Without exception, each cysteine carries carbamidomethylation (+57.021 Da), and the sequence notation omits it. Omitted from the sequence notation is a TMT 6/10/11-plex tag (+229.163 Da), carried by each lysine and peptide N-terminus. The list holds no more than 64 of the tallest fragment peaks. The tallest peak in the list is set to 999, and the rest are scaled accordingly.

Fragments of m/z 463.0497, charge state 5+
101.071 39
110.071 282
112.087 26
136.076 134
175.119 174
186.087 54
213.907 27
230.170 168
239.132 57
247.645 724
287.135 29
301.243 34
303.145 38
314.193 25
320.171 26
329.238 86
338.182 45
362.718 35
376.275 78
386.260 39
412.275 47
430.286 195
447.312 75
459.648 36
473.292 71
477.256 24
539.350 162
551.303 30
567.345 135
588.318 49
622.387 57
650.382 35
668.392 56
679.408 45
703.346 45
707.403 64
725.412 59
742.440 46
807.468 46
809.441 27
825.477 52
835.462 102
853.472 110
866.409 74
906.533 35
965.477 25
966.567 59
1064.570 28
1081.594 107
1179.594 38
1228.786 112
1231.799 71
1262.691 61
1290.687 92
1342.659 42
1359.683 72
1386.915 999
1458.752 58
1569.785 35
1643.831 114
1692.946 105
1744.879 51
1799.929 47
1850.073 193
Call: VTHTGQVYDDKDYRR (confidence 0.99)
Precursor mass error: -0.1 ppm
Matched intensity: 61%
Backbone bonds with an ion: 11 of 14
Organism: Homo sapiens
Order taken from the database: Y8-D9, K11-D12, Y13-R14
Peak labels: imm Q at 101.071 | imm H at 110.071 | imm R-NH3 at 112.087 | imm Y at 136.076 | y1 at 175.119 | internal GQ at 186.087 | tag ion at 230.170 | y3-NH3++ at 239.132 | y3++ at 247.645 | internal TGQ at 287.135 | a1 at 301.243 | y2-NH3 at 314.193 | internal YR at 320.171 | b1 at 329.238 | b2-H2O at 412.275 | b2 at 430.286 | p-NH3^5 at 459.648 | internal DK at 473.292 | y3-NH3 at 477.256 | a3 at 539.350 | b3 at 567.345 | internal DDK at 588.318 | b4-H2O at 650.382 | b4 at 668.392 | internal DDKD at 703.346 | b5-H2O at 707.403 | b5 at 725.412 | a6 at 825.477 | b6-H2O at 835.462 | b6 at 853.472 | y5 at 966.567 | y6-NH3 at 1064.570 | y6 at 1081.594 | y7-NH3 at 1179.594 | y8-NH3 at 1342.659 | y8 at 1359.683 | y9 at 1458.752 | y10-NH3 at 1569.785 | y11 at 1643.831 | y12 at 1744.879 | b12-H2O at 1799.929

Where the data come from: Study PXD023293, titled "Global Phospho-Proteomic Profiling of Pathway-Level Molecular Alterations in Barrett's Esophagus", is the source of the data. The sample analysed here came from Homo sapiens. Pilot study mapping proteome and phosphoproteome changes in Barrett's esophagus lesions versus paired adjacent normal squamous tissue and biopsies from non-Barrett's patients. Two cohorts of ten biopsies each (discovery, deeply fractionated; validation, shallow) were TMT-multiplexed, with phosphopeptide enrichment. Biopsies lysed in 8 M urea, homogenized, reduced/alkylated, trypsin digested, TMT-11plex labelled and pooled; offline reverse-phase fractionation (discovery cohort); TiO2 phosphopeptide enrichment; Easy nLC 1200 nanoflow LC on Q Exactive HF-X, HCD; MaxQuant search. Sample conditions: material: esophageal biopsy; multiplexed: Barrett's esophagus, paired adjacent normal and non-Barrett's control biopsies. The protease here was trypsin. Instrument = Q Exactive HF-X. Charge deconvolution was applied to those fragments whose charge was readable.